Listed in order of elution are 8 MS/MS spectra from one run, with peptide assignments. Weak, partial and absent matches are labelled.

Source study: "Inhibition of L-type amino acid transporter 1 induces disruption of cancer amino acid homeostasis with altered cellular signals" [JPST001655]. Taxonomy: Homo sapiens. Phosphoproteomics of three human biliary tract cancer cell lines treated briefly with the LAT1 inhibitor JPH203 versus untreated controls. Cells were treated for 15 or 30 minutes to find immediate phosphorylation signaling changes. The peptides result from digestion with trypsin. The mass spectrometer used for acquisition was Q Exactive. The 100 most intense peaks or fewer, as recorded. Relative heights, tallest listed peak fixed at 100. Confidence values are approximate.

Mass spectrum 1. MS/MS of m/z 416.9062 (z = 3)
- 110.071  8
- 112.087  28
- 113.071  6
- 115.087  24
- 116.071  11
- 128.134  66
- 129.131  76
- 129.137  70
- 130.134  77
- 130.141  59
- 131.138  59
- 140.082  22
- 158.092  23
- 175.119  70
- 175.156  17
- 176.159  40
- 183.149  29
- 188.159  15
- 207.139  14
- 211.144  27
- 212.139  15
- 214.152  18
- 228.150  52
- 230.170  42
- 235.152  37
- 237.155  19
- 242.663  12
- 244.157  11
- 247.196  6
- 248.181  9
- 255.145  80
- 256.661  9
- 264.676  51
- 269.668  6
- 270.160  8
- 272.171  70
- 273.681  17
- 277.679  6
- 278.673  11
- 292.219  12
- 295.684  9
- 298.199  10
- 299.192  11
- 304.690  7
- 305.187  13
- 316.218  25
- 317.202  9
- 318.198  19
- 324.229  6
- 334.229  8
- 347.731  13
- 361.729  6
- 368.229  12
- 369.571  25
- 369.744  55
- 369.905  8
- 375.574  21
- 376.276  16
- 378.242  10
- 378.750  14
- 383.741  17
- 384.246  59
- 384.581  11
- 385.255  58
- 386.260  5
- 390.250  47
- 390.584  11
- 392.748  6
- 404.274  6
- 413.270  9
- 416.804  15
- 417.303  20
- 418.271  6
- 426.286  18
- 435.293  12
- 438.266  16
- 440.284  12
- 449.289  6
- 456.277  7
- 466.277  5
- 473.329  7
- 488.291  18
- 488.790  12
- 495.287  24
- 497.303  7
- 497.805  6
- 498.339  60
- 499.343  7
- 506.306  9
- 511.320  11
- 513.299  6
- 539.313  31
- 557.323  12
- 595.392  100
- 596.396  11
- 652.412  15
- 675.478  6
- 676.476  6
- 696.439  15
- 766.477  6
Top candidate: [TMT6plex]-SRT[Phospho]PLLPR - 0.65; or [TMT6plex]-S[Phospho]RTPLLPR - 0.35
These differ only in where the modification sits.
Peak assignments for the leading candidate: 112.087: imm. R-NH3; 128.134: reporter ion; 129.131: reporter ion; 129.137: reporter ion; 130.134: reporter ion; 130.141: reporter ion; 131.138: reporter ion; 158.092: y1-NH3+; 175.119: y1+; 228.150: b2-H2O++; 230.170: whole tag; 237.155: b2++; 255.145: y2-NH3+; 272.171: y2+; 278.673: b3-H3PO4++; 298.199: y5++; 317.202: b1+; 324.229: internal-PLL; 368.229: y3-NH3+; 383.741: b5-H3PO4++; 384.246: prec-H3PO4+++; 384.581: prec-H3PO4+++ isotope; 385.255: y3+; 386.260: y3+ isotope; 440.284: b6-H3PO4++; 456.277: b2-NH3+; 498.339: y4+; 499.343: y4+ isotope; 595.392: y5+; 596.396: y5+ isotope; 766.477: b5-H3PO4+

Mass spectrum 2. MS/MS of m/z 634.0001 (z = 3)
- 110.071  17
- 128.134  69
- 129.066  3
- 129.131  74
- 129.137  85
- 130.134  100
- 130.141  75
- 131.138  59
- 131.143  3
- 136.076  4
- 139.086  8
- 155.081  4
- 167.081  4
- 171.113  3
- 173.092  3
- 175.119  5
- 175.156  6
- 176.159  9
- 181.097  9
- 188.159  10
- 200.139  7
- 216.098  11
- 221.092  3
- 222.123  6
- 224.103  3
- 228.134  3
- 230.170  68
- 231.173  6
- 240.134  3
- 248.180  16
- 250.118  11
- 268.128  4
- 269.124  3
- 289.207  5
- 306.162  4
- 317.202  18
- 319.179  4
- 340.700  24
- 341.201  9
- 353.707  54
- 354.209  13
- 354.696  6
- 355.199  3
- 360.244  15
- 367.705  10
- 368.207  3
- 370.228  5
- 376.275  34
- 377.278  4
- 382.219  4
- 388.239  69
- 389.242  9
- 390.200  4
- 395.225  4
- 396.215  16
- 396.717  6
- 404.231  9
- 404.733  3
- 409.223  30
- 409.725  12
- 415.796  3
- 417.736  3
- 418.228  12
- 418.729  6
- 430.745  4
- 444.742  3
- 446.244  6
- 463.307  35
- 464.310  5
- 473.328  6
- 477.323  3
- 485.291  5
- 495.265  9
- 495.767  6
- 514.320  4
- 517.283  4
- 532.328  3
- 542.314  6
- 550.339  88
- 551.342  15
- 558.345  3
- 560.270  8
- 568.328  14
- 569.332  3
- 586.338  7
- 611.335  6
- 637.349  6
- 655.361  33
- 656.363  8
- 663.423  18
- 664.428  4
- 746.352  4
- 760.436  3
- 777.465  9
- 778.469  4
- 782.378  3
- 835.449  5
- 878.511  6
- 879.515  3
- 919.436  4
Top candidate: [TMT6plex]-SAPTS[Phospho]PTATNISSK[TMT6plex] - 0.95
Elemental formula: C72[13C]8H137N18[15N]2O30P | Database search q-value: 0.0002
Peak assignments: 128.134: reporter ion; 129.131: reporter ion; 129.137: reporter ion; 130.134: reporter ion; 130.141: reporter ion; 131.138: reporter ion; 131.143: reporter ion; 155.081: internal-TA-H2O; 173.092: internal-TA; 200.139: internal-NI-CO; 216.098: internal-TN; 228.134: internal-NI; 230.170: whole tag; 231.173: whole tag isotope; 289.207: a1+; 317.202: b1+; 360.244: a2+; 370.228: b2-H2O+; 376.275: y1+; 377.278: y1+ isotope; 388.239: b2+; 389.242: b2+ isotope; 463.307: y2+; 464.310: y2+ isotope; 485.291: b3+; 532.328: y3-H2O+; 550.339: y3+; 551.342: y3+ isotope; 558.345: a4+; 568.328: b4-H2O+; 569.332: b4-H2O+ isotope; 586.338: b4+; 655.361: b5-H3PO4+; 656.363: b5-H3PO4+ isotope; 663.423: y4+; 664.428: y4+ isotope; 760.436: y5-NH3+; 777.465: y5+; 778.469: y5+ isotope; 878.511: y6+; 879.515: y6+ isotope

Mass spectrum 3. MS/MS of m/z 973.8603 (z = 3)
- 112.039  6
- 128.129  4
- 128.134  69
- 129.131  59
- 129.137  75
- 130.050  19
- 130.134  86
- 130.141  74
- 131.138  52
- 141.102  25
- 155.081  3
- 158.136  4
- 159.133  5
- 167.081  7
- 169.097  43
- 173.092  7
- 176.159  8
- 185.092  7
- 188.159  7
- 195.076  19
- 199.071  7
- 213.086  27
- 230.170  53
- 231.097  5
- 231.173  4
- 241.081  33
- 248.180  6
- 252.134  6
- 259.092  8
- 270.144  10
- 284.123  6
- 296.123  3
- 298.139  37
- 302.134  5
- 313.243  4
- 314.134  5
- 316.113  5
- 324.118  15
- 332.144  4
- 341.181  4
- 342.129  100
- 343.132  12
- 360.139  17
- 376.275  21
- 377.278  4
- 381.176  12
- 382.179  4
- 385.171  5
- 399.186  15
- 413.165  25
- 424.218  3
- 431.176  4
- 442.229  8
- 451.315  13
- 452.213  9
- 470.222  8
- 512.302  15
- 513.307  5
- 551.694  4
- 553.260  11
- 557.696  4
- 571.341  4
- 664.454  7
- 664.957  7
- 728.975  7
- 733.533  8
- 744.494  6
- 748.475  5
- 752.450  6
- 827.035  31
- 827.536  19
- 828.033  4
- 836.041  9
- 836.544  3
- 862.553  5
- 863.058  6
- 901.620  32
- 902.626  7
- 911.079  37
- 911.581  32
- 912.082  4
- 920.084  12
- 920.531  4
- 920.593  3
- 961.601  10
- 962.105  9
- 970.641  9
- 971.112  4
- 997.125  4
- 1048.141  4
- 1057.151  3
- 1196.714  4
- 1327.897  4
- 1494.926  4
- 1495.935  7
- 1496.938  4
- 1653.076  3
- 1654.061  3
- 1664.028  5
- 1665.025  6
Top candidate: [Acetyl]-SETAPAETATPAPVEK[TMT6plex]S[Phospho]PAK[TMT6plex]K[TMT6plex] - 0.99
Elemental formula: C117[13C]12H215N27[15N]3O43P
Peak assignments: 128.129: reporter ion; 128.134: reporter ion; 129.131: reporter ion; 129.137: reporter ion; 130.134: reporter ion; 130.141: reporter ion; 131.138: reporter ion; 141.102: internal-AP-CO; 155.081: internal-TA-H2O; 169.097: internal-AP; 173.092: internal-TA; 230.170: whole tag; 231.097: a2+; 231.173: whole tag isotope; 241.081: b2-H2O+; 252.134: internal-TAP-H2O; 259.092: b2+; 270.144: internal-TAP; 284.123: internal-ETA-H2O; 298.139: internal-PAE; 302.134: internal-ETA; 332.144: a3+; 341.181: internal-TAPA; 342.129: b3-H2O+; 343.132: b3-H2O+ isotope; 360.139: b3+; 376.275: y1+; 377.278: y1+ isotope; 399.186: internal-ETAP; 413.165: b4-H2O+; 431.176: b4+; 451.315: y4++; 470.222: internal-PAETA; 664.454: y6-H3PO4++; 664.957: y6-H3PO4++ isotope; 728.975: y7-H3PO4++; 733.533: y2+; 827.035: y9-H3PO4++; 827.536: y9-H3PO4++ isotope; 828.033: y9-H3PO4++ 2nd isotope; 862.553: y10-H3PO4++; 863.058: y10-H3PO4++ isotope; 901.620: y4+; 902.626: y4+ isotope; 911.079: y11-H3PO4++; 911.581: y11-H3PO4++ isotope; 912.082: y11-H3PO4++ 2nd isotope; 961.601: y12-H3PO4++; 962.105: y12-H3PO4++ isotope; 970.641: y5-H3PO4+; 997.125: y13-H3PO4++; 1327.897: y6-H3PO4+; 1653.076: y9-H3PO4+

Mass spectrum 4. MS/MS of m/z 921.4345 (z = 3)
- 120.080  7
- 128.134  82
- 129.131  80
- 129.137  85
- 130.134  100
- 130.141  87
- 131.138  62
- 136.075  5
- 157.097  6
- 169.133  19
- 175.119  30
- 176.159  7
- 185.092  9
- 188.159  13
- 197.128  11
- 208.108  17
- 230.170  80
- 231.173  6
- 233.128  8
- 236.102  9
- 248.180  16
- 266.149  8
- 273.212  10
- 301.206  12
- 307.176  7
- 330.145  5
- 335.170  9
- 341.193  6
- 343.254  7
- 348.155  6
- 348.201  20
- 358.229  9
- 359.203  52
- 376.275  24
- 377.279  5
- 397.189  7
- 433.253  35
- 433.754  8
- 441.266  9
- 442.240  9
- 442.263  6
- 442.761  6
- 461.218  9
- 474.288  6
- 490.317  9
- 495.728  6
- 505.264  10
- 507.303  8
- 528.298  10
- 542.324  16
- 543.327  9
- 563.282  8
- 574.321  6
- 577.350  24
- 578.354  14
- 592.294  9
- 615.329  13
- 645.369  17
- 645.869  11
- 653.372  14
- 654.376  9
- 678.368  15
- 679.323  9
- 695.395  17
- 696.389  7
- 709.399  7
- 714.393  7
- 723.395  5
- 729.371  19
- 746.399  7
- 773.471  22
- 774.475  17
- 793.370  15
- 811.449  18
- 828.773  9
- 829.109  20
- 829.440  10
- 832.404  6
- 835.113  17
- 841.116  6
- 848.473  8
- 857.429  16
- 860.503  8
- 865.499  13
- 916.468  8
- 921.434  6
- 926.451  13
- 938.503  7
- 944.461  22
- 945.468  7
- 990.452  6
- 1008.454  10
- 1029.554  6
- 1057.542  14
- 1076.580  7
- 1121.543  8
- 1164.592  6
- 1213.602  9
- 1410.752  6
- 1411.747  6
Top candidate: [TMT6plex]-AGM[Oxidation]SSNQSISS[Phospho]PVLDAVPRT[Phospho]PSR - 0.80; or [TMT6plex]-AGM[Oxidation]SSNQSIS[Phospho]SPVLDAVPRT[Phospho]PSR - 0.15
These differ only in where the modification sits.
Peak assignments for the leading candidate: 128.134: reporter ion; 129.131: reporter ion; 129.137: reporter ion; 130.134: reporter ion; 130.141: reporter ion; 131.138: reporter ion; 175.119: y1+; 230.170: whole tag; 231.173: whole tag isotope; 273.212: a1+; 301.206: b1+; 341.193: y3-H2O+; 348.201: y6-H3PO4++; 358.229: b2+; 359.203: y3+; 397.189: y6++; 433.253: y8-H3PO4++; 433.754: y8-H3PO4++ isotope; 441.266: b3-CH4SO+; 442.240: y4-H3PO4+; 505.264: b3+; 528.298: b4-CH4SO+; 592.294: b4+; 615.329: b5-CH4SO+; 645.369: y12-H3PO4++; 645.869: y12-H3PO4++ isotope; 679.323: b5+; 695.395: y6-H3PO4+; 729.371: b6-CH4SO+; 793.370: b6+; 857.429: b7-CH4SO+; 865.499: y8-H3PO4+; 921.434: prec+++; 944.461: b8-CH4SO+; 945.468: b8-CH4SO+ isotope; 990.452: b8-H2O+; 1008.454: b8+; 1057.542: b9-CH4SO+; 1121.543: b9+

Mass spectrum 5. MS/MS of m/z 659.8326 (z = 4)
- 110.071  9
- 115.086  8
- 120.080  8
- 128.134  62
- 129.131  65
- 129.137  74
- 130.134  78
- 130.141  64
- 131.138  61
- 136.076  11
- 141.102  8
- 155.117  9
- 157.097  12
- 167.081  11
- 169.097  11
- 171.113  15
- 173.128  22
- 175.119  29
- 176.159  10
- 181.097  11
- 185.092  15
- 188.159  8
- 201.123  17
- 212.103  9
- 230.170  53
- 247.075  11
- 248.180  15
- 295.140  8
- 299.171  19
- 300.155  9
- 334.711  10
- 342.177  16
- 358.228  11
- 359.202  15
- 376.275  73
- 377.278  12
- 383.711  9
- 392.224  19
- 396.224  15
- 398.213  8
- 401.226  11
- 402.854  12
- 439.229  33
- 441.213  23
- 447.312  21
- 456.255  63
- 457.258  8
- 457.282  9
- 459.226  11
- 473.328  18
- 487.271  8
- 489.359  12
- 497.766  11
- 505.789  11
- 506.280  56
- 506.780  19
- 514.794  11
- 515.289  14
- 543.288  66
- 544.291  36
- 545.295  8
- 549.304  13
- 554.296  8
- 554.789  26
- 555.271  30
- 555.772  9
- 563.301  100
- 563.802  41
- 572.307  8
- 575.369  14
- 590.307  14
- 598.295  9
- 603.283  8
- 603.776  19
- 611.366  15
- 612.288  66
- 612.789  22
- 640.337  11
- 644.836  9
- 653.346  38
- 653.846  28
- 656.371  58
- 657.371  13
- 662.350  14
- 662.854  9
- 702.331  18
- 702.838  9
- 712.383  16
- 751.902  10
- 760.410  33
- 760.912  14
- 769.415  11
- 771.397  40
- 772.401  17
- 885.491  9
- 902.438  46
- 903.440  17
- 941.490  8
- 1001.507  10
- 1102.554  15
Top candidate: [TMT6plex]-RRGS[Phospho]DIDNPTLTVMDISPPSR - 0.99
Elemental formula: C104[13C]4H184N32[15N]O39PS | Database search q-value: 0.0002
Peak assignments: 128.134: reporter ion; 129.131: reporter ion; 129.137: reporter ion; 130.134: reporter ion; 130.141: reporter ion; 131.138: reporter ion; 157.097: internal-SP-CO; 167.081: internal-SP-H2O; 173.128: internal-TV-CO; 175.119: y1+; 185.092: internal-SP; 201.123: internal-TV; 212.103: internal-NP; 230.170: whole tag; 247.075: internal-MD; 334.711: b4-H3PO4++; 342.177: y3-NH3+; 359.202: y3+; 392.224: b5-H3PO4++; 439.229: y4-NH3+; 441.213: b5++; 456.255: y4+; 457.258: y4+ isotope; 459.226: internal-VMDI; 506.280: b7-H3PO4++; 506.780: b7-H3PO4++ isotope; 543.288: y5+; 544.291: y5+ isotope; 545.295: y5+ 2nd isotope; 555.271: b7++; 555.772: b7++ isotope; 563.301: b8-H3PO4++; 563.802: b8-H3PO4++ isotope; 603.283: b8-H2O++; 603.776: b8-NH3++; 612.288: b8++; 612.789: b8++ isotope; 656.371: y6+; 657.371: y6+ isotope; 662.350: b10-H3PO4++; 662.854: b10-H3PO4++ isotope; 702.331: b10-H2O++; 702.838: b10-H2O++ isotope; 769.415: b12-H3PO4++; 771.397: y7+; 772.401: y7+ isotope; 902.438: y8+; 903.440: y8+ isotope; 1001.507: y9+; 1102.554: y10+

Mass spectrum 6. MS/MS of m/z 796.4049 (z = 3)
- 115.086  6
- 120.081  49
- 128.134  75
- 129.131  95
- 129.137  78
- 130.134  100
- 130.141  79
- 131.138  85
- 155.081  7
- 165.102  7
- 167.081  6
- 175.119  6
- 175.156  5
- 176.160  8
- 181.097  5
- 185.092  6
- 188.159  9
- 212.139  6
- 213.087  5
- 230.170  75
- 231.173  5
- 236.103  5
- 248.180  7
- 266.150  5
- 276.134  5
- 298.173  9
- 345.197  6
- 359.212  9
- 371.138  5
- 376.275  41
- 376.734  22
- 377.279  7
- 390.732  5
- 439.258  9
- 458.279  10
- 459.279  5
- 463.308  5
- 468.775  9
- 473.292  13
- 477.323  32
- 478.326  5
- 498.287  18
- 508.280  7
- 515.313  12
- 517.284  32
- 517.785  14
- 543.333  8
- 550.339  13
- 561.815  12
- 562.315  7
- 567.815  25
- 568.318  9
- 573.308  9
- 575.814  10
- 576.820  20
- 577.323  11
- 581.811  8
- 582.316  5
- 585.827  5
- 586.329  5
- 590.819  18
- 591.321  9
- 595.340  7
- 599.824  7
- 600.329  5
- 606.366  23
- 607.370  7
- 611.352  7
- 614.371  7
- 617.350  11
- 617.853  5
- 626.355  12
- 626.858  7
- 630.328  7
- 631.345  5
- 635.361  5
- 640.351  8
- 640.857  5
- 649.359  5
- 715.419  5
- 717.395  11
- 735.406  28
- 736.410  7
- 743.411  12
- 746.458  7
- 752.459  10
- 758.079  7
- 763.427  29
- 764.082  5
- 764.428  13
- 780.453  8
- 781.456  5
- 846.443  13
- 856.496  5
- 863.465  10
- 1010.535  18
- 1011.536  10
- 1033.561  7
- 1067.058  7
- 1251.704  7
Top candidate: [TMT6plex]-ERPPAPSS[Phospho]FVFQEETK[TMT6plex] - 0.70; or [TMT6plex]-ERPPAPS[Phospho]SFVFQEETK[TMT6plex] - 0.30
These differ only in where the modification sits.
Peak assignments for the leading candidate: 120.081: imm. F; 128.134: reporter ion; 129.131: reporter ion; 129.137: reporter ion; 130.134: reporter ion; 130.141: reporter ion; 131.138: reporter ion; 167.081: internal-PS-H2O; 185.092: internal-PS; 230.170: whole tag; 231.173: whole tag isotope; 266.150: internal-PPA; 276.134: internal-FQ; 298.173: b3-NH3++; 359.212: b1+; 376.275: y1+; 377.279: y1+ isotope; 390.732: b5++; 439.258: b6++; 477.323: y2+; 478.326: y2+ isotope; 498.287: b2-NH3+; 515.313: b2+; 517.284: b8-H3PO4++; 517.785: b8-H3PO4++ isotope; 590.819: b9-H3PO4++; 591.321: b9-H3PO4++ isotope; 595.340: b3-NH3+; 606.366: y3+; 607.370: y3+ isotope; 640.351: b10-H3PO4++; 640.857: b10-H3PO4++ isotope; 717.395: y4-H2O+; 735.406: y4+; 736.410: y4+ isotope; 752.459: a5+; 763.427: b5-NH3+; 764.428: b5-NH3+ isotope; 780.453: b5+; 781.456: b5+ isotope; 846.443: y5-NH3+; 863.465: y5+; 1010.535: y6+; 1011.536: y6+ isotope; 1033.561: b8-H3PO4+

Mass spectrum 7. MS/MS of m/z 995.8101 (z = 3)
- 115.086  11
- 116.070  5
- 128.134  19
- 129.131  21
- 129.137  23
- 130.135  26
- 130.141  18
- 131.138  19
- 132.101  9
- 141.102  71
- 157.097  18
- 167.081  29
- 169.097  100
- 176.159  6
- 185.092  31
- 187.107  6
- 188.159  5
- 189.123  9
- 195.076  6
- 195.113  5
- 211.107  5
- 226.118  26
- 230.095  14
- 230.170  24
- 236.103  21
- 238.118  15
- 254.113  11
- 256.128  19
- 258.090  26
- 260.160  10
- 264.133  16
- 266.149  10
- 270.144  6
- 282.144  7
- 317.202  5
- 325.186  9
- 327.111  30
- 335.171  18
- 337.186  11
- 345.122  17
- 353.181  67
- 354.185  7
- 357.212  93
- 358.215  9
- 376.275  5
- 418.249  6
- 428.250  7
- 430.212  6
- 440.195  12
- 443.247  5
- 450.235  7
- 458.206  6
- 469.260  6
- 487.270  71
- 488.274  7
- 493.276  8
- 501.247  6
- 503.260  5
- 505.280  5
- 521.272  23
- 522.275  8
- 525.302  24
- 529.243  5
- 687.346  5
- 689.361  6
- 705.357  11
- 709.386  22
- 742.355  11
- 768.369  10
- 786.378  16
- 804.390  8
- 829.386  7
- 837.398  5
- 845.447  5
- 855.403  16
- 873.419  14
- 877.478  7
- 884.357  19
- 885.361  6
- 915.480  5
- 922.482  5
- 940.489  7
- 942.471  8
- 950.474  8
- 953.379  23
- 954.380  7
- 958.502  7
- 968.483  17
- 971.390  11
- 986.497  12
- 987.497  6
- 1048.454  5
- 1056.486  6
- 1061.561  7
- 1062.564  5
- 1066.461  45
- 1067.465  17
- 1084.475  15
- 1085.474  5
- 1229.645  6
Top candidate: [TMT6plex]-STS[Phospho]PSDSLPC[Carbamidomethyl]SLAGSPAPSPAPSPAPAGL - 0.85; or [TMT6plex]-STSPS[Phospho]DSLPC[Carbamidomethyl]SLAGSPAPSPAPSPAPAGL - 0.10
These differ only in where the modification sits.
Elemental formula: C122[13C]4H203N31[15N]O47PS
Peak assignments for the leading candidate: 128.134: reporter ion; 129.131: reporter ion; 129.137: reporter ion; 130.135: reporter ion; 130.141: reporter ion; 131.138: reporter ion; 132.101: y1+; 189.123: y2+; 226.118: internal-PAG; 230.170: whole tag; 238.118: internal-SPA-H2O; 256.128: internal-SPA; 260.160: y3+; 264.133: internal-PSP-H2O; 266.149: internal-PAP; 282.144: internal-PSP; 317.202: b1+; 327.111: internal-PC[Carbamidomethyl]S-H2O; 337.186: internal-PAPA; 345.122: internal-PC[Carbamidomethyl]S; 353.181: internal-SPAP; 354.185: internal-SPAP isotope; 357.212: y4+; 358.215: y4+ isotope; 418.249: b2+; 428.250: y5+; 450.235: internal-PAPSP; 458.206: internal-SLPC[Carbamidomethyl]; 487.270: b3-H3PO4+; 488.274: b3-H3PO4+ isotope; 521.272: internal-PAPSPA; 522.275: internal-PAPSPA isotope; 525.302: y6+; 529.243: internal-PC[Carbamidomethyl]SLA; 709.386: y8+; 786.378: b6-H3PO4+; 873.419: b7-H3PO4+; 877.478: y10+; 884.357: b6+; 885.361: b6+ isotope; 953.379: b7-H2O+; 954.380: b7-H2O+ isotope; 971.390: b7+; 986.497: b8-H3PO4+; 987.497: b8-H3PO4+ isotope; 1056.486: a8+; 1061.561: y12+; 1062.564: y12+ isotope; 1066.461: b8-H2O+; 1067.465: b8-H2O+ isotope; 1084.475: b8+; 1085.474: b8+ isotope; 1229.645: y14+

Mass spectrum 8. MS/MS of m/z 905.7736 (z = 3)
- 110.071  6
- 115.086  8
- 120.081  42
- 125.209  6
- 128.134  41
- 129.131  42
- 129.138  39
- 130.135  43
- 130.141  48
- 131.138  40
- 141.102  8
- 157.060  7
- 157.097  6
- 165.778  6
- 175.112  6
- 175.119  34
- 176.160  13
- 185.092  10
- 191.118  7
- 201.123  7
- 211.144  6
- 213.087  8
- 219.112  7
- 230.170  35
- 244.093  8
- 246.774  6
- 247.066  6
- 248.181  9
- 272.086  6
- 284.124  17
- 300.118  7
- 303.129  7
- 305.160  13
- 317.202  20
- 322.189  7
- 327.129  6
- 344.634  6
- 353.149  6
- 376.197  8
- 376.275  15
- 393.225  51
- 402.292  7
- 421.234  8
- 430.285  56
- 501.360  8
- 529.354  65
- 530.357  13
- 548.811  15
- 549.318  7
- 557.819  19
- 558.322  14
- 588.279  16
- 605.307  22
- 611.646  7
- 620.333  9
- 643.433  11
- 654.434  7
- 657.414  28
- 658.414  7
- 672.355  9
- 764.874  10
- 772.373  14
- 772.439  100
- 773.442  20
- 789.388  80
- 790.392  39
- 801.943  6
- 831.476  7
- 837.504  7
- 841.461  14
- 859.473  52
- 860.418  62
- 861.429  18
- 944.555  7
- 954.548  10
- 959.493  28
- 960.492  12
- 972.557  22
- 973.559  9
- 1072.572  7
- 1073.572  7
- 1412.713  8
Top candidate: [TMT6plex]-SLVQDSLS[Phospho]TNSSDLVAPSPDAFR - 0.35; or [TMT6plex]-SLVQDSLST[Phospho]NSSDLVAPSPDAFR - 0.30; or [TMT6plex]-SLVQDSLSTNS[Phospho]SDLVAPSPDAFR - 0.25; or [TMT6plex]-SLVQDSLSTNSS[Phospho]DLVAPSPDAFR - 0.10
These differ only in where the modification sits.
Peak assignments for the leading candidate: 120.081: imm. F; 128.134: reporter ion; 129.131: reporter ion; 129.138: reporter ion; 130.135: reporter ion; 130.141: reporter ion; 131.138: reporter ion; 157.097: internal-PS-CO; 175.119: y1+; 185.092: internal-PS; 191.118: internal-AF-CO; 201.123: internal-SL; 213.087: internal-PD; 219.112: internal-AF; 230.170: whole tag; 244.093: internal-QD; 284.124: internal-PDA; 300.118: internal-SPD; 303.129: internal-TNS; 305.160: y2-NH3+; 317.202: b1+; 322.189: y2+; 376.197: y3-NH3+; 393.225: y3+; 402.292: a2+; 430.285: b2+; 501.360: a3+; 529.354: b3+; 530.357: b3+ isotope; 588.279: y5-NH3+; 605.307: y5+; 657.414: b4+; 658.414: b4+ isotope; 772.439: b5+; 773.442: b5+ isotope; 789.388: y7+; 790.392: y7+ isotope; 831.476: a6+; 841.461: b6-H2O+; 859.473: b6+; 860.418: y8+; 861.429: y8+ isotope; 944.555: a7+; 954.548: b7-H2O+; 959.493: y9+; 960.492: y9+ isotope; 972.557: b7+; 973.559: b7+ isotope; 1072.572: y10+; 1073.572: y10+ isotope